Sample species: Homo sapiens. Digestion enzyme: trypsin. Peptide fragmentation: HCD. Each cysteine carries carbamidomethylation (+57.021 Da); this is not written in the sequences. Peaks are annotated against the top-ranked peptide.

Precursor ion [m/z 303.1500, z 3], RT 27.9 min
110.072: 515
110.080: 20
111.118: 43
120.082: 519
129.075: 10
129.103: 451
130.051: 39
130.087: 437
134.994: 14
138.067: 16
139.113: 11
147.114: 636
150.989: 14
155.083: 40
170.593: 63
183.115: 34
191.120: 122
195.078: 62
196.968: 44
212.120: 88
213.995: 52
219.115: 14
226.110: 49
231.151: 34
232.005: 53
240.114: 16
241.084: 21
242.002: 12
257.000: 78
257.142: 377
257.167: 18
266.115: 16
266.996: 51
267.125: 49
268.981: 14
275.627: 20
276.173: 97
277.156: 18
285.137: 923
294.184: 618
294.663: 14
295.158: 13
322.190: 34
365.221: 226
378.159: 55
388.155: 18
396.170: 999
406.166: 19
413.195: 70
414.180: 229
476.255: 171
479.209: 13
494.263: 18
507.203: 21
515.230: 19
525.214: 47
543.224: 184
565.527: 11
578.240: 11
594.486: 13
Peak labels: 147.114 (y1 +K) | 294.184 (y2 +F) | 365.221 (y3 +A) | 183.115 (y3^2) | 494.263 (y4 +E) | 285.137 (b2 +HF) | 414.180 (b3 +E) | 543.224 (b4 +E) | 129.103 (y1-18) | 130.087 (y1-17) | 276.173 (y2-18) | 277.156 (y2-17) | 476.255 (y4-18) | 267.125 (b2-18) | 396.170 (b3-18) | 525.214 (b4-18) | 257.142 (a2) | 515.230 (a4) | 191.120 (int(AF-28)) | 219.115 (int(AF)) | 388.155 (int(FEE-18)) | 406.166 (int(FEE)) | 110.072 (immonium H) | 120.082 (immonium F)
Candidate: HFEEAFK (0.98)
Chemical formula: C43H58N10O12; Theoretical neutral mass: 906.4236 Da; Precursor error: +5.1 ppm; Backbone bonds with an ion: 5 of 6; Protein: Nuclear valosin-containing protein-like (NVL, O15381); Position in protein: 827-833; Residues the ladder does not order: H1-F2